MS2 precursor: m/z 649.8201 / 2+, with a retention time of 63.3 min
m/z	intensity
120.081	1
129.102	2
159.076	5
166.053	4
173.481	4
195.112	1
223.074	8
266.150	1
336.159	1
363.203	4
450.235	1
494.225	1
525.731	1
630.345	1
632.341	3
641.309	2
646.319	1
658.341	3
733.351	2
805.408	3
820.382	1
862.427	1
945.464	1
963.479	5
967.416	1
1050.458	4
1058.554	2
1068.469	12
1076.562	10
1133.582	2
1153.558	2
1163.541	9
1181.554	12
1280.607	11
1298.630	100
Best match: KTGEEIFGTIGM[Oxidation], probability 99%
Molecular formula: C56H91N13O20S
Theoretical neutral mass: 1297.6224 Da
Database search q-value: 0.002
Protein's organism: Homo sapiens
Fragment ions: 120.081 [F immonium]; 159.076 [y2-CH4SO]; 166.053 [y1]; 223.074 [y2]; 336.159 [y3]; 494.225 [y5]; 630.345 [a6]; 658.341 [b6]; 805.408 [b7]; 862.427 [b8]; 945.464 [b9-H2O]; 963.479 [b9]; 1058.554 [b10-H2O]; 1076.562 [b10]; 1133.582 [b11]; 1298.630 [parent]

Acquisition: The sample under study is from Homo sapiens. Experimental condition: run type: fraction series; strain: SK-N-MC expressing HLA-A*02:01; material: cells; health: Ewing sarcoma; treatment: untreated; extract: HLA class I peptides (bb7.2 immunoprecipitation); fraction: 7. Digestion: none; peptides measured without protease treatment. The measurements were made on Orbitrap Fusion.